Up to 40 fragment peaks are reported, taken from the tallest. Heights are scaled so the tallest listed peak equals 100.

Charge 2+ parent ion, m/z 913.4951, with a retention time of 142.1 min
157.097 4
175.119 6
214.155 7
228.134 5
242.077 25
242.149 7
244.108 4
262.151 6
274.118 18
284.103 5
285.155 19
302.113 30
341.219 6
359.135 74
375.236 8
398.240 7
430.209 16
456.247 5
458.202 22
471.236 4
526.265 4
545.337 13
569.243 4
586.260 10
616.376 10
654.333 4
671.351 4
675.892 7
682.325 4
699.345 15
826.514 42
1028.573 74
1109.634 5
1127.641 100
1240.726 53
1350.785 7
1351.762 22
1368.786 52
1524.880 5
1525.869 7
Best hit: DWGVQIVDSPLAGLLSR 99%
Mods: none | Molecular formula: C82H132N22O25 | Error: +1.2 ppm | Bonds covered: 12 of 16 | From protein: Thiol peroxidase (tpx, Q6MQY7) | Protein positions: 115-131 | Measured neutral mass: 1824.976 Da | Order not fixed by the main ion series: D1-W2, D8-S9, P10-L11, G13-L14
Matched peaks: 157.097 int(GV), 175.119 y1, 214.155 int(QI-CO), 228.134 int(VQ), 242.149 int(QI), 244.108 int(WG), 262.151 y2, 274.118 a2, 284.103 b2-H2O, 285.155 int(GVQ), 302.113 b2, 341.219 int(VQI), 359.135 b3, 375.236 y3, 398.240 int(GVQI), 430.209 a4, 456.247 int(QIVD), 458.202 b4, 471.236 int(WGVQ), 545.337 y5, 586.260 b5, 616.376 y6, 671.351 a6, 675.892 y13-H2O^2+, 682.325 b6-NH3, 699.345 b6, 826.514 y8, 1028.573 y10, 1109.634 y11-H2O, 1127.641 y11, 1240.726 y12, 1351.762 y13-NH3, 1368.786 y13, 1524.880 y15

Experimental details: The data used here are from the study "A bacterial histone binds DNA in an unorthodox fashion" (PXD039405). The study tests whether the histone-fold protein Bd0055 is an abundant chromatin component in the predatory bacterium Bdellovibrio bacteriovorus. Label-free proteomics was done on whole cell extracts of attack-phase cells and on sucrose-gradient fractions (soluble top fraction versus nucleoid fraction) to measure protein abundance and nucleoid enrichment. This deposit holds whole cell extract runs and top-fraction runs, each in duplicate. Sample conditions: organism: Bdellovibrio bacteriovorus; material: cells; extract: whole cell extract; method: Q Exactive, HCD, 120 min gradient. The proteins were cleaved with trypsin. Ion dissociation was performed by HCD.